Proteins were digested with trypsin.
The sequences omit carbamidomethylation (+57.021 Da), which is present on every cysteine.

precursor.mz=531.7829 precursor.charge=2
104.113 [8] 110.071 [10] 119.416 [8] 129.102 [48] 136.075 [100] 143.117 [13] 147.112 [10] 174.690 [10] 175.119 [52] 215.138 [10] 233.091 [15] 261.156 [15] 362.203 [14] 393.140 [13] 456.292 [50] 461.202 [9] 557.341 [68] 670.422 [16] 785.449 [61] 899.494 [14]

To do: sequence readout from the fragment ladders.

Taking the precursor at m/z 531.7829 with its charge of 2+, we get a neutral mass of 1061.551 Da.

y ions in order from the C-terminus, measured from water plus a proton (19.018):
y1 175.119: +156.101 = R
y(n) 456.292: +281.173 = a gap of unknown composition
y(n) 557.341: +101.049 = T
y(n) 670.422: +113.081 = L/I
y(n) 785.449: +115.027 = D
y(n) 899.494: +114.045 = N
Last y -> MH+ (whole peptide): 163.06 = Y

Sequence with mass gaps: YNDLT(281.173 Da)R. L is written for L/I.

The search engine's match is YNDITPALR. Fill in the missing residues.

- PAL: calculated 281.174, observed 281.173
Total: 1061.551 Da calculated, 1061.551 Da from the precursor.

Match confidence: 99%
Annotated peaks: 136.075 is Imm-Y | 175.119 is y1 | 215.138 is int(IT) | 393.140 is b3 | 456.292 is y4 | 557.341 is y5 | 670.422 is y6 | 785.449 is y7 | 899.494 is y8